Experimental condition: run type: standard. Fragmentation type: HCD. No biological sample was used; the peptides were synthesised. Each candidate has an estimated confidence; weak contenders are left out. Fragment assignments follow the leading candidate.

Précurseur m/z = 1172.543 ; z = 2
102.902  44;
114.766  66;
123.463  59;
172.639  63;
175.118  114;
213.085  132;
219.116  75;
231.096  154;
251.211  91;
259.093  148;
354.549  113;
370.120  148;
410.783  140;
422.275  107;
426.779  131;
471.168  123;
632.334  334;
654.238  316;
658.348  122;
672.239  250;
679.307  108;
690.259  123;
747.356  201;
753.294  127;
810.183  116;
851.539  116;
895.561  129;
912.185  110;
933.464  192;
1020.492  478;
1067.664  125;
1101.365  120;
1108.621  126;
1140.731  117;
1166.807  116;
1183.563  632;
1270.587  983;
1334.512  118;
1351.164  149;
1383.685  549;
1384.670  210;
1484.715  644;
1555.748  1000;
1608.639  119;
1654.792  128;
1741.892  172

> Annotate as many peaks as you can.
1555.748 = y14, 1270.587 = y11, 1484.715 = y13, 1183.563 = y10, 1383.685 = y12, 1020.492 = y9, 632.334 = y5, 672.239 = b6-H2O, 747.356 = y6, 933.464 = y8, 1741.892 = y16, 231.096 = a2, 259.093 = b2, 370.120 = b3-H2O, 471.168 = b4-H2O, 690.259 = b6, 175.118 = y1

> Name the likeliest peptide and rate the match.
EEETNSVATLSYSSVDETQVR - 0.99

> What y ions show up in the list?
y1, y5, y6, y8, y9, y10, y11, y12, y13, y14 and y16.

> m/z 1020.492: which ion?
You are looking at y9 at m/z 1020.492, which corresponds to the last 9 residues (SSVDETQVR), charge 1+.

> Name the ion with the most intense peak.
You are looking at y14 at m/z 1555.748, which corresponds to the last 14 residues (ATLSYSSVDETQVR), charge 1+.

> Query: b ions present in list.
b2 and b6.